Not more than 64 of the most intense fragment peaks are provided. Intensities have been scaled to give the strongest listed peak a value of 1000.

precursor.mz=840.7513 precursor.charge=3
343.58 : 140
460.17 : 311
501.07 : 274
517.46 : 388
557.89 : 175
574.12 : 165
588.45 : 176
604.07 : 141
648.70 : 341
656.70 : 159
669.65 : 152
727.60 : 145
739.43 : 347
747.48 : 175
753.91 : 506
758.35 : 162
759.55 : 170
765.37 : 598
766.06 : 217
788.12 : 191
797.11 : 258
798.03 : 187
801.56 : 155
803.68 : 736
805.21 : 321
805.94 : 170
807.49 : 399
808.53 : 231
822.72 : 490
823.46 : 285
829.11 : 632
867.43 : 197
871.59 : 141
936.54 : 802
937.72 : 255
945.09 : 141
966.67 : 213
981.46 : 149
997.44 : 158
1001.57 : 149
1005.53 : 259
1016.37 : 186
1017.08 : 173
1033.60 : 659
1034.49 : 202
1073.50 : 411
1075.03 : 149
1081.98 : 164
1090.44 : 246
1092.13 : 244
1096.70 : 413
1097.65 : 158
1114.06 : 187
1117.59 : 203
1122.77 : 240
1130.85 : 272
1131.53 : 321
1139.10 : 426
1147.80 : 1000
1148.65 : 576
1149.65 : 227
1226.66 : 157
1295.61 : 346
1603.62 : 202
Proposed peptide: IINNGHSFNVEFDDSQDKTVLK (firm, 99%)
PTMs: none
Chemical formula: C110H170N30O38
Calculated mass: 2519.2292 Da
Precursor error: +1.1 ppm
Explained intensity: 32%
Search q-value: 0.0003
Source protein: Carbonic anhydrase (CA2, A0A8C0MM32)
Residues: 97-118
Observed mass: 2519.232 Da
Order taken from the database: N4-H6, S7-N9, F12-D13, D14-D17, T19-K22
Peak annotations:
ion	m/z
y4	460.17
y9++	517.46
y5	588.45
y11++	648.70
y19+++	727.60
y20+++	765.37
y16++	936.54
b9	997.44
y9	1033.60
y9 iso1	1034.49
y19++	1090.44
b10	1096.70
b10 iso1	1097.65
y20++	1147.80
y11	1295.61

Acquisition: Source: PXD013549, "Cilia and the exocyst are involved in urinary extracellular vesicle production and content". The sample derives from Canis lupus familiaris. Sample conditions: strain: MDCK; material: extracellular vesicles from conditioned medium; medium: MEM with 5% exosome-depleted FBS; extract: ultracentrifugation pellet, tryptic digest. For digestion, trypsin was used. Instrument used: LTQ Orbitrap Elite. The fragment scans are low resolution (about ±0.5 m/z).